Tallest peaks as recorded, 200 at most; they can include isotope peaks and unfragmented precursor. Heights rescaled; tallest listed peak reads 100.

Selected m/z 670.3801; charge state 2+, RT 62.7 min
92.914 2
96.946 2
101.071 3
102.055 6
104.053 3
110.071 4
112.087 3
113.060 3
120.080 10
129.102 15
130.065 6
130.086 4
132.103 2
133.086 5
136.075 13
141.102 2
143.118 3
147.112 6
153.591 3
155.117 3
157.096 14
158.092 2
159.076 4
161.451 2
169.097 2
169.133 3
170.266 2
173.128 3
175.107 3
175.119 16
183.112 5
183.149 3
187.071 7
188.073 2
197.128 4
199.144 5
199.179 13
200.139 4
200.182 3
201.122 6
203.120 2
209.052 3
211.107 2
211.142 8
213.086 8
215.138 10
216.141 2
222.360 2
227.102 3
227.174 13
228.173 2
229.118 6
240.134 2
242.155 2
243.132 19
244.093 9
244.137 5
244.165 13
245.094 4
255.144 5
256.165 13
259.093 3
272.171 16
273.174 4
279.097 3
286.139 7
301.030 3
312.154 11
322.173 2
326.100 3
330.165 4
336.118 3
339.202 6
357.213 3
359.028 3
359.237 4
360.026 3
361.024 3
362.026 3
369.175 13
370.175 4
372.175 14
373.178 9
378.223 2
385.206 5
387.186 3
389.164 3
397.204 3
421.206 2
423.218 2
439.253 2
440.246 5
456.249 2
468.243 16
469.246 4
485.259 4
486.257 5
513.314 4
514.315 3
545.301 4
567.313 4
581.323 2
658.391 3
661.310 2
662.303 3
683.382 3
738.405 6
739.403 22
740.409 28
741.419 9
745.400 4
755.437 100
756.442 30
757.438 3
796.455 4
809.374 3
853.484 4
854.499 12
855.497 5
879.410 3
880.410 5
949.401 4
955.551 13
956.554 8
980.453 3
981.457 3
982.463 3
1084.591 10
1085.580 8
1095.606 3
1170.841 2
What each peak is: y1 +R = 175.119, y3 +LA = 359.237, y5 +GE = 545.301, y6 +L = 658.391, y7 +P = 755.437, y7^2+ = 378.223, y8 +V = 854.499, y9 +T = 955.551, y10 +E = 1084.591, b2 +VG = 157.096, b3 +V = 256.165, b4 +E = 385.206, b5 +T = 486.257, y1-NH3 = 158.092, y7-NH3 = 738.405, b5-H2O = 468.243, b6-H2O = 567.313, a2 = 129.102, a3 = 228.173, a4 = 357.213, internal GVE = 286.139, internal VET-H2O = 312.154, internal VET = 330.165, internal GVET = 387.186, internal PLGE = 397.204, internal PLGELA = 581.323, E immonium = 102.055, R-NH3 immonium = 112.087, b5-H2O isotope = 469.246, y7 isotope = 756.442, y8 isotope = 855.497, y9 isotope = 956.554
Possible peptides:
* VGVETVPLGELAR (prob. 99%)
Mods: none
Chemical formula: C59H102N16O19
Intensity explained: 40%
Backbone bonds with an ion: 9 of 12
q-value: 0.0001
From protein: Peptide chain release factor 3 (prfC, A0A0K2GBV2)
Protein's organism: Nitrospira moscoviensis
Precursor neutral mass: 1338.746 Da
Order not fixed by the main ion series: V1-G2, G9-E10, L11-A12
Probable second peptide in the scan: IEELIPEAAVPR (2+, m/z 668.87): b2 = 243.132, y2 = 272.171, b3 = 372.175, b4 = 485.259, y5 = 513.314, y7 = 739.403

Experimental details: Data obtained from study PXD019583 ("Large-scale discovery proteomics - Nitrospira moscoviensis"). Derived from Nitrospira moscoviensis. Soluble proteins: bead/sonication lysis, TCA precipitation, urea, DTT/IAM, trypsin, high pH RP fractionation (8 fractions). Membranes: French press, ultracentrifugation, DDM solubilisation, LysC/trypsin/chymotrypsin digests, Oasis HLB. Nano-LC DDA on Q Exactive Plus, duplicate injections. Experimental condition: run type: fraction series; strain: M-1; genome: NZ_CP011801.1; material: cells; medium: NOB mineral salts medium with nitrite; setting: membrane bioreactor, steady state; extract: soluble protein fraction, high pH reversed-phase fractionated; fraction: high pH fraction 4. Digested with trypsin.